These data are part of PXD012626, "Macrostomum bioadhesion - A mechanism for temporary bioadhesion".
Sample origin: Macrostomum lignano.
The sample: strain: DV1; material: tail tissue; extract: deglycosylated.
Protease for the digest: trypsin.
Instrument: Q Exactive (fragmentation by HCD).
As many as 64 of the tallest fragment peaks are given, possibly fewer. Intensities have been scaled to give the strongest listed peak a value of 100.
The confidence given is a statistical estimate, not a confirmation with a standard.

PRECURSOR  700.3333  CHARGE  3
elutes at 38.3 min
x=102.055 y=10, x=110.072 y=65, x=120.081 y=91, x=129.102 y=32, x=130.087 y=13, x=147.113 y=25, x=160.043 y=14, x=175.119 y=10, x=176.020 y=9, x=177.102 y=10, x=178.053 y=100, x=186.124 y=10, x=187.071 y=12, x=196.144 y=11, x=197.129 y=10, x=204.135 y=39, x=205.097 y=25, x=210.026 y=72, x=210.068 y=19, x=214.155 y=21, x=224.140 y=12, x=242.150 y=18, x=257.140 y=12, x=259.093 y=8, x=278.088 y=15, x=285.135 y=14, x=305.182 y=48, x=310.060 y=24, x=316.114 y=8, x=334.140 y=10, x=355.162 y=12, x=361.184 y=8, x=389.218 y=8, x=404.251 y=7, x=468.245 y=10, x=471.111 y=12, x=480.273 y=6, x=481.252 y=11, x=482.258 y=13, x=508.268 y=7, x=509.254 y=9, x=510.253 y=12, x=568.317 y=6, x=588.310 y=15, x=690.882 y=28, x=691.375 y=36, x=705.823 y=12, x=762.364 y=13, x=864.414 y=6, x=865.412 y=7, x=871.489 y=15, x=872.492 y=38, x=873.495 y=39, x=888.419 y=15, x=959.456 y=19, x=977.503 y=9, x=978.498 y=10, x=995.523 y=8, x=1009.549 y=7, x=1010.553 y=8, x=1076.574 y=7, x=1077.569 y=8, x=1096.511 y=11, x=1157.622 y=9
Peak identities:
y1: 175.119
y3: 361.184
y5: 588.310
y8: 888.419
y9: 959.456
y10: 1096.511
y13++: 705.823
y14++: 762.364
b2: 205.097
b3: 334.140
a2: 177.102
internal GEE: 316.114
imm E: 102.055
imm H: 110.072
imm F: 120.081
Interpretation: FGEELLANEHANADNIGER
Confidence: confident, 99%
Other possibilities: none
PTMs: none; Formula: C88H135N27O33; Theoretical neutral mass: 2097.9716 Da; Mass error: +3.1 ppm; Observed mass: 2097.978 Da; Order not shown by the fragments: F1-G2, E4-L5, A7-E9, N12-D14, N15-I16, G17-E18
Likely also present: QLFHPEQLVTGK (2+, m/z 698.88): y1 147.113, y2 204.135, b2 242.150, y3 305.182, b3 389.218, y4 404.251, y8 871.489